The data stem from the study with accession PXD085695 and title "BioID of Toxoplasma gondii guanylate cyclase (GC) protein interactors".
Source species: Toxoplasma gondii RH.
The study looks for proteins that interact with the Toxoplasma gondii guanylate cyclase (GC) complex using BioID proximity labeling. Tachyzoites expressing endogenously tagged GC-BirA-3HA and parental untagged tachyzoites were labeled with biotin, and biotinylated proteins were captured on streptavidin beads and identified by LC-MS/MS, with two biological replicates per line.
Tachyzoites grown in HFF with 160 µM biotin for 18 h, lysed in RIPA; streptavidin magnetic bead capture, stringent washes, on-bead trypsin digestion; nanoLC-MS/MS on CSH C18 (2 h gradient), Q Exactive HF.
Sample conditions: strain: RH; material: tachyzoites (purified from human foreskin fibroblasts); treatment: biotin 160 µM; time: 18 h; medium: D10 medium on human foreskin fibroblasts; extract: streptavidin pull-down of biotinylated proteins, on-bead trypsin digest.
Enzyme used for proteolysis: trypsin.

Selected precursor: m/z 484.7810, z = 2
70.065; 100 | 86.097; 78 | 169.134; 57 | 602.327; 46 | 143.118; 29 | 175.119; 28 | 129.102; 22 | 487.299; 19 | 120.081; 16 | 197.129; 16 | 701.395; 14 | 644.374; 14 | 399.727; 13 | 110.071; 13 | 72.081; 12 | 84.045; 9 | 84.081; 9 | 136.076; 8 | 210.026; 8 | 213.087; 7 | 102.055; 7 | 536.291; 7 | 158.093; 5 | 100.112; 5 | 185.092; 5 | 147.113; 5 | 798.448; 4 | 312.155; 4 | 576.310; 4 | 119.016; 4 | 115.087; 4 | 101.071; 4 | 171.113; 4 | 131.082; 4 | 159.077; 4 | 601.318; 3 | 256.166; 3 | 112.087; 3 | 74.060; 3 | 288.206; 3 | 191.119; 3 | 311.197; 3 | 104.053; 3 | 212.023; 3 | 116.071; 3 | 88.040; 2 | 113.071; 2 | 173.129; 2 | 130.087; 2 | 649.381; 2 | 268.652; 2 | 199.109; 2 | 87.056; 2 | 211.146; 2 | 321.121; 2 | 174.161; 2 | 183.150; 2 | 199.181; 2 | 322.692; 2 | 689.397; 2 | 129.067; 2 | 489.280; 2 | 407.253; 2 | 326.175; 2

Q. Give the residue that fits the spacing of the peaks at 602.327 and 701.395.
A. The distance between the peaks is 99.068, which fits the residue mass of valine (V), 99.068.

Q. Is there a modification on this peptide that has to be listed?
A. No, none to report.

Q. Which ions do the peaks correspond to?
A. 175.119 -> y1 +R, 288.206 -> y2 +L, 487.299 -> y4 +AQ, 602.327 -> y5 +D, 701.395 -> y6 +V, 798.448 -> y7 +P, 399.727 -> y7²⁺, 171.113 -> b2 +GL, 158.093 -> y1-NH3, 143.118 -> a2, 169.134 -> int. PV-CO, 183.150 -> int. LP-CO, 197.129 -> int. PV, 211.146 -> int. LP, 312.155 -> int. PVD, 70.065 -> P immonium, 72.081 -> V immonium, 84.045 -> Q-NH3 immonium, 86.097 -> L/I immonium, 88.040 -> D immonium, 101.071 -> Q immonium, 112.087 -> R-NH3 immonium

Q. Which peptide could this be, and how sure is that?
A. GLPVDAQLR
How sure: very high, 99%

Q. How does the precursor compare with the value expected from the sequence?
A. The calculated m/z is 484.7798, so the error is +2.4 ppm.

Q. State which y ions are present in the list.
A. y1, y2, y4, y5, y6 and y7.

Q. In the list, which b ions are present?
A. b2.

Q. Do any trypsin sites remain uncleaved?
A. Zero missed sites.